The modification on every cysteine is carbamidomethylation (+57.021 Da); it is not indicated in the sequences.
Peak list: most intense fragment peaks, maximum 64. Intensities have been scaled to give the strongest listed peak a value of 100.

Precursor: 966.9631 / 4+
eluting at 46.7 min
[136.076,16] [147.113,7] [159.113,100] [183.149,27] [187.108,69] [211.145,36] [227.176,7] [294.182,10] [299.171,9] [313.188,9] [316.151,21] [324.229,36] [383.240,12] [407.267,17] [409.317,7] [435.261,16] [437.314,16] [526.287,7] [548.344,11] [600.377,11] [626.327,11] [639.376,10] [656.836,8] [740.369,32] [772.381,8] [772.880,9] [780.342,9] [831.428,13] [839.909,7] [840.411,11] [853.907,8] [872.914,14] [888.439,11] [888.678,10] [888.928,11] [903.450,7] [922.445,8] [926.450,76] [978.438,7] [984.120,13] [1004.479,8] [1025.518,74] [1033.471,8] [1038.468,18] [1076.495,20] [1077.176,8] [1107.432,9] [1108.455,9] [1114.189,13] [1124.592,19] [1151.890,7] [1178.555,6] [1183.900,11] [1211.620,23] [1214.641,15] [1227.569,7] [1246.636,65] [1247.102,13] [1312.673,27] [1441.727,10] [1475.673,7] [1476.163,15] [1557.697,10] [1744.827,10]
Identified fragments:
imm. Y: 136.08
y1: 147.11
a2: 159.11
int(PL-28): 183.15
b2: 187.11
int(PL): 211.15
int(LL): 227.18
b3: 316.15
int(PLL): 324.23
y3: 383.24
int(PLLI): 437.31
b5: 526.29
int(PLLIY): 600.38
y5: 626.33
b6: 639.38
y11(2+): 656.84
y6: 740.37
y15(2+): 872.91
y16(2+): 922.45
y7: 926.45
y26(3+): 984.12
y8: 1025.52
y27(3+): 1038.47
y9: 1124.59
y31(3+): 1183.90
y10: 1211.62
y11: 1312.67
y12: 1441.73
y26(2+): 1475.67
y26(2+) 13C: 1476.16
y15: 1744.83
Best match: SVEPLLIYPTHYTGDDGYVSDTETSVVWNNEHVK (very high)
Formula: C173H254N42O59
Theoretical neutral mass: 3863.8166 Da
Mass error: +1.7 ppm
Bond coverage: 18 of 33
Species: Homo sapiens
Measured neutral mass: 3863.823 Da

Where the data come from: Sample origin: Homo sapiens. Ion dissociation was performed by HCD.